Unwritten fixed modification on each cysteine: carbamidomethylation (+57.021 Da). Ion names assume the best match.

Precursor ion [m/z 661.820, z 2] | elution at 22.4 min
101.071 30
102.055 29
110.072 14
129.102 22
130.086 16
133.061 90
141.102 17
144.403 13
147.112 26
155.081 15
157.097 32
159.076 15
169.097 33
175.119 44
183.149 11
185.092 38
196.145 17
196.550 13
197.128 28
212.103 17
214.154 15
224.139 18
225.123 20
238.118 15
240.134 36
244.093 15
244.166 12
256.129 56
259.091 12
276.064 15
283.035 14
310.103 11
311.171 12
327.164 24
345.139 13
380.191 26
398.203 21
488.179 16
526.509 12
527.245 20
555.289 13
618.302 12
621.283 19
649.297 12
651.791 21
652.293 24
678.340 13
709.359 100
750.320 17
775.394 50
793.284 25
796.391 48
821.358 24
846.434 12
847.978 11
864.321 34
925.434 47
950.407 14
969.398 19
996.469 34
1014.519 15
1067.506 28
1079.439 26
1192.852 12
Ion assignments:
102.055: imm. E
157.097: a2
175.119: y1
185.092: b2
238.118: b3-H2O
240.134: internal PAA
256.129: b3
311.171: internal PAAA
327.164: b4
380.191: b5-H2O
398.203: b5
527.245: b6
555.289: y5
618.302: y13++
709.359: y7
796.391: y8
925.434: y9
996.469: y10
1067.506: y11
Call: SPAAAESPGPPGER (99%)
Elemental formula: C55H87N17O21
Matched intensity: 41%
Protein: Signal-induced proliferation-associated 1 like 1 (SIPA1L1, A0A671WHR5)
Organism: Sparus aurata
Probable co-eluting peptide: QLEEAEEESTR [z=2] - y5 621.283, y6 750.320, y7 821.358, y8 950.407, y9 1079.439

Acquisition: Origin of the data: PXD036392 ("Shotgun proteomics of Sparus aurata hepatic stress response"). Source species: Sparus aurata. Label-free shotgun proteomics of gilthead seabream liver to characterise the hepatic stress response. Three separate trials (overcrowding, repeated net handling with air exposure, and hypoxia) each compared a control group with a challenged group in triplicate tanks, with two fish sampled per tank. Proteolytic enzyme: trypsin. The peptides were measured on Q Exactive.